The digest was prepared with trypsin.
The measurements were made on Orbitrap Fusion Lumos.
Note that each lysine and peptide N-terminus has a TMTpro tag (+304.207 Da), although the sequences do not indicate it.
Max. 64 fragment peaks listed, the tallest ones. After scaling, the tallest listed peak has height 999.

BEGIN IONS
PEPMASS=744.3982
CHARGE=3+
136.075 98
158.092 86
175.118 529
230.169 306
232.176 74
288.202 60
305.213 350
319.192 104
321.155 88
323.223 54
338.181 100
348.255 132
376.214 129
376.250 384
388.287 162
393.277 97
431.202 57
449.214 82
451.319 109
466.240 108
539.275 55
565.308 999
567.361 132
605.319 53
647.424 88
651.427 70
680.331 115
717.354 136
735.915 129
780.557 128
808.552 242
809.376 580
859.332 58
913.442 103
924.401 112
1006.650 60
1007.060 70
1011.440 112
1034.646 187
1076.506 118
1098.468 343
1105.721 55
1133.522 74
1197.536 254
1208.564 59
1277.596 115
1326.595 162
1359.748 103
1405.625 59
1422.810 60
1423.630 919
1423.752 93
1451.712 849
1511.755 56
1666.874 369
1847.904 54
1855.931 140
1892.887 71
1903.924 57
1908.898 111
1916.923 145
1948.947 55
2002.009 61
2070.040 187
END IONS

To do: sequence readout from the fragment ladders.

Precursor: m/z 744.3982; charge: 3+; neutral mass: 2230.173 Da.

y series, C-terminal end first, starting from the mass of water plus a proton (19.018):
y1 175.118: +156.100 = R
y2 338.181: +163.063 = Y
y3 466.240: +128.059 = Q
y4 565.308: +99.068 = V
y5 680.331: +115.023 = D
y6 809.376: +129.045 = E
y7 924.401: +115.025 = D
y8 1011.440: +87.039 = S
y9 1098.468: +87.028 = S
y10 1197.536: +99.068 = V
y12 1423.630: +226.094 = a gap that fits E + P (order open)
y13 1855.931: +432.301 = K(+304.21)
Intact peptide (MH+) less the final y ion: 375.25 = A with the terminal +304.21

b series | from N-terminus | start H+ (1.007):
b1 376.250: +375.243 = A with the terminal +304.21
b2 808.552: +432.302 = K(+304.21)
b4 1034.646: +226.094 = a gap that fits E + P (order open)
b 1422.810: +388.164 = a gap (residues unknown)
b 1666.874: +244.064 = a gap that fits D + E (order open)

Reading, N- to C-terminus: AK{226.094}VSSDEDVQYR (unresolved stretches are given as masses).

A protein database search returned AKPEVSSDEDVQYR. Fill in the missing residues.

226.094 Da is PE, whose residues add up to 226.095.
Peptide mass: 2230.173 Da (calculated).

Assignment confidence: confident
Peaks accounted for: 136.075 is imm Y, 158.092 is y1-NH3, 175.118 is y1, 305.213 is intact tag, 321.155 is y2-NH3, 338.181 is y2, 348.255 is a1, 376.250 is b1, 449.214 is y3-NH3, 466.240 is y3, 565.308 is y4, 567.361 is b5++, 680.331 is y5, 780.557 is a2, 808.552 is b2, 809.376 is y6, 924.401 is y7, 1006.650 is a4, 1011.440 is y8, 1034.646 is b4, 1098.468 is y9, 1197.536 is y10, 1405.625 is y12-H2O, 1422.810 is b8, 1423.630 is y12, 1666.874 is b10, 1855.931 is y13